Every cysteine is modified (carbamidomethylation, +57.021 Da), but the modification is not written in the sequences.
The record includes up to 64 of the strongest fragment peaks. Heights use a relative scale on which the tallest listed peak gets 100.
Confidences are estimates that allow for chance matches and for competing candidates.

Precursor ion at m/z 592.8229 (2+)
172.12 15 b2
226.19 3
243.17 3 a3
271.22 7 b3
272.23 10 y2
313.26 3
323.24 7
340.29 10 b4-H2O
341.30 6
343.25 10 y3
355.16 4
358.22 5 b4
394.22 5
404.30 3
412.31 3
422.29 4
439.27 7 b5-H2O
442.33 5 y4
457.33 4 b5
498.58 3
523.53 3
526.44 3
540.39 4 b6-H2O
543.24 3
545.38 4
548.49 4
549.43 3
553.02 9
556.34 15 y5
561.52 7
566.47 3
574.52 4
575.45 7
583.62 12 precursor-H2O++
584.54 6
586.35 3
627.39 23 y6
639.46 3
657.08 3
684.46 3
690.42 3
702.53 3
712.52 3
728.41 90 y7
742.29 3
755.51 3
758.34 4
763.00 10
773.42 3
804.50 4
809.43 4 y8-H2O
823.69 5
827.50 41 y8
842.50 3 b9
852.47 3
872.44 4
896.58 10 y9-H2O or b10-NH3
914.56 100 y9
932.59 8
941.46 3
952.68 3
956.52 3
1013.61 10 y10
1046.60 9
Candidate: GNVSVTANVAPR - 99%
Monoisotopic mass: 1183.6309 Da
Matched intensity: 68%
Bonds covered: 9 of 11

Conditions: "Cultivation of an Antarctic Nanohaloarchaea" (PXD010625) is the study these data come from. Experimental condition: run type: fraction series; organism: Candidatus Nanohaloarchaeum antarcticus with Halorubrum lacusprofundi (enrichment co-culture); material: cells (whole cell protein extract); extract: SDS-PAGE gel slice, in-gel trypsin digest; fraction: gel slice below 52 kDa. Proteins were subjected to digestion with trypsin. The data come from Orbitrap Fusion Lumos. MS2 resolution: low (0.5 m/z tolerance).